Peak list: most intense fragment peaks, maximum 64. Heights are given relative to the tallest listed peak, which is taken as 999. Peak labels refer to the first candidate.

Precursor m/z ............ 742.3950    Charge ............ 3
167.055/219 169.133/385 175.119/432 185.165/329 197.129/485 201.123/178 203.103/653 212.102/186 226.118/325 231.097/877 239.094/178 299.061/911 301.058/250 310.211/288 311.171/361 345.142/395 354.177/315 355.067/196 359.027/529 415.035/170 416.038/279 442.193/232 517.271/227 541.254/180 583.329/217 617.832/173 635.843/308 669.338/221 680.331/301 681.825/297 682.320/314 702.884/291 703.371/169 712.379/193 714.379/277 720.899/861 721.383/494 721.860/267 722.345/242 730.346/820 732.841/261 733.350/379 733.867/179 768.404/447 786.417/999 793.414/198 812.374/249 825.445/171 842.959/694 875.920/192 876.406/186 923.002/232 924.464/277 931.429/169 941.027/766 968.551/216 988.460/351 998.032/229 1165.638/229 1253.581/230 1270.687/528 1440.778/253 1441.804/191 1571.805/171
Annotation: 968.551 (y9), 1270.687 (y12 +SSQ), 635.843 (y12++), 1440.778 (y14 +GL), 720.899 (y14++), 1571.805 (y15 +M), 786.417 (y15++), 842.959 (y16++ +I), 941.027 (y18++ +PV), 998.032 (y19++ +N), 231.097 (b2 +TE), 345.142 (b3 +N), 442.193 (b4 +P), 541.254 (b5 +V), 1165.638 (y11-H2O), 583.329 (y11-H2O++), 712.379 (y14-NH3++), 203.103 (a2), 310.211 (internal PVI), 311.171 (internal NPV)
Top hit: TENPVIMGLSSQNGQLRGPVK
Assignment confidence: 90%
Other possibilities: n/a
Mods: none
Share of listed intensity explained: 40%
Bond coverage: 8 of 20
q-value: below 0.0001
Neutral mass: 2224.163 Da
Residues the ladder does not order: T1-E2, G8-L9, S10-Q12, N13-K21
Probably co-isolated: QTEAEMLYGSTPR (2+, m/z 741.85): 175.119 (y1), 517.271 (y5), 680.331 (y6), 793.414 (y7), 924.464 (y8), 1253.581 (y11)

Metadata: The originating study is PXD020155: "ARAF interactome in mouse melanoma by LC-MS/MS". Sample: Mus musculus. The sample: strain: NRAS-mutated mouse melanoma cells; material: cultured melanoma cells; medium: HAM F-12 with 10% fetal bovine serum; extract: anti-ARAF immunoprecipitation, on-bead tryptic digest. Protease for the digest: trypsin. MS instrument: Q Exactive HF-X | fragmentation: HCD.